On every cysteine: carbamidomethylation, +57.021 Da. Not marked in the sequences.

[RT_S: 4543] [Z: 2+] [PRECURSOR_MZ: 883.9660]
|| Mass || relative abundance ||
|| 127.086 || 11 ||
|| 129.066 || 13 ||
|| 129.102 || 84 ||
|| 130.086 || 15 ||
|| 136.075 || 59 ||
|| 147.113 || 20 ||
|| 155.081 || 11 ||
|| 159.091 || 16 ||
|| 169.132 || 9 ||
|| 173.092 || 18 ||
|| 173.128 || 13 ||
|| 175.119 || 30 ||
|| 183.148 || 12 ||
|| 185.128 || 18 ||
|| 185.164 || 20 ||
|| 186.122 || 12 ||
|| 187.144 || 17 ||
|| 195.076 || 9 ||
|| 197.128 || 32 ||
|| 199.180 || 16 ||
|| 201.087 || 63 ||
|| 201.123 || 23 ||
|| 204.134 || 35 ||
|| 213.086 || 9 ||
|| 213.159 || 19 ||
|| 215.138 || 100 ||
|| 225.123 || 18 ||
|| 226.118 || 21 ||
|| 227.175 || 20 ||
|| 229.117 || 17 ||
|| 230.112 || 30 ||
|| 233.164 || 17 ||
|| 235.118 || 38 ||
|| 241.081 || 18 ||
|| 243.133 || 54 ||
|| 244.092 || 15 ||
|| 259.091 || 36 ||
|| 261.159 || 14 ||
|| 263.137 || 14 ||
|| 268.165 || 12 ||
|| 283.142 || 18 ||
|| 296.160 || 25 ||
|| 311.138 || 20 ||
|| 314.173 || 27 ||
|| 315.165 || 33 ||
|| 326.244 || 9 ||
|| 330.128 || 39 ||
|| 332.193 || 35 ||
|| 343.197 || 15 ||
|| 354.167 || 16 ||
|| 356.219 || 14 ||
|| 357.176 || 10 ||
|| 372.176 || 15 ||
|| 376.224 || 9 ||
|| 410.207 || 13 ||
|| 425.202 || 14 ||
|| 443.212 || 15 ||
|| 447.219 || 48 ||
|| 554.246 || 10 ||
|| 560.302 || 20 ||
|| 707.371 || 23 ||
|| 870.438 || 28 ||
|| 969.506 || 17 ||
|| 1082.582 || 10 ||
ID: ELAEELLVYFIDQGK
Confidence: secure
PTMs: none
Chemical formula: C82H127N17O26
Precursor mass error: +2.1 ppm
Bonds covered: 12 of 14
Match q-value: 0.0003
Order not fixed by the main ion series: E1-L2, E5-L6
Labelled peaks:
| m/z | ion |
|---|---|
| 147.113 | y1 |
| 204.134 | y2 |
| 332.193 | y3 |
| 447.219 | y4 |
| 560.302 | y5 |
| 707.371 | y6 |
| 870.438 | y7 |
| 969.506 | y8 |
| 1082.582 | y9 |
| 243.133 | b2 |
| 314.173 | b3 |
| 443.212 | b4 |
| 129.102 | y1-H2O |
| 130.086 | y1-NH3 |
| 186.122 | y2-H2O |
| 315.165 | y3-NH3 |
| 225.123 | b2-H2O |
| 296.160 | b3-H2O |
| 425.202 | b4-H2O |
| 554.246 | b5-H2O |
| 215.138 | a2 |
| 173.092 | int(AE-CO) |
| 185.128 | int(LA) |
| 185.164 | int(LV-CO) |
| 199.180 | int(LL-CO) |
| 201.087 | int(AE) |
| 201.123 | int(ID-CO) |
| 213.159 | int(LV) |
| 227.175 | int(LL) |
| 229.117 | int(ID) |
| 233.164 | int(FI-CO) |
| 241.081 | int(EE-H2O) |
| 244.092 | int(DQ) |
| 259.091 | int(EE) |
| 261.159 | int(FI) |
| 263.137 | int(VY) |
| 283.142 | int(YF-CO) |
| 311.138 | int(YF) |
| 326.244 | int(LLV) |
| 330.128 | int(AEE) |
| 354.167 | int(EEL-H2O) |
| 356.219 | int(ELL) |
| 357.176 | int(IDQ) |
| 372.176 | int(EEL) |
| 376.224 | int(LVY) |
| 410.207 | int(VYF) |
| 136.075 | imm(Y) |

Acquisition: The peptides result from digestion with trypsin. Frag. method: HCD.